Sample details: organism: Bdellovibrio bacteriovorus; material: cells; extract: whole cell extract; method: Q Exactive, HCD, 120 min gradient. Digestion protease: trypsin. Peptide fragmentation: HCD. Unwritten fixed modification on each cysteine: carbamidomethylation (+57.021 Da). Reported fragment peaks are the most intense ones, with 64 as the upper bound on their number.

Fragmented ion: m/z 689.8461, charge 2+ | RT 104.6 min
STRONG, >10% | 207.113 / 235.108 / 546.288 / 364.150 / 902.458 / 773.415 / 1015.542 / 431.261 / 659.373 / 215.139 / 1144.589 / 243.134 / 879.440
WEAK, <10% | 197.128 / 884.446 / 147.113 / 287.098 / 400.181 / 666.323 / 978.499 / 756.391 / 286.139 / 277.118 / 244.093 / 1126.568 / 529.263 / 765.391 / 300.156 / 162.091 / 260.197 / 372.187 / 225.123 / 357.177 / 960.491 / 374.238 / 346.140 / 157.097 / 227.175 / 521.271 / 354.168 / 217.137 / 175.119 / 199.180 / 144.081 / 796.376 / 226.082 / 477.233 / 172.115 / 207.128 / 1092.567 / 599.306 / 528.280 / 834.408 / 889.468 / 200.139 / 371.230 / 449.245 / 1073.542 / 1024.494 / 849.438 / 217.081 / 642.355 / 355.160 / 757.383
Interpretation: SFEIENLN[Deamidated]GNIK
P(correct): 0.99
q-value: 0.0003; Source protein: Putative membrane protein (yvqG, Q6MHB4); Protein's organism: Bdellovibrio bacteriovorus; Measured neutral mass: 1377.678 Da; Stretches of unproven order: S1-F2
Explained peaks: y1 147.113, a2 207.113, int. EI-CO 215.139, int. EI-H2O 225.123, int. EN-H2O 226.082, b2 235.108, int. EI 243.134, int. EN 244.093, y2 260.197, int. FE 277.118, int. LN[Deamidated]G 286.139, int. N[Deamidated]GN 287.098, b3-H2O 346.140, int. IEN 357.177, b3 364.150, y3 374.238, int. NLN[Deamidated]G 400.181, y4 431.261, b4 477.233, y5-NH3 529.263, y5 546.288, y6 659.373, y7-NH3 756.391, y7 773.415, y8-H2O 884.446, y8 902.458, y9 1015.542, y10-H2O 1126.568, y10 1144.589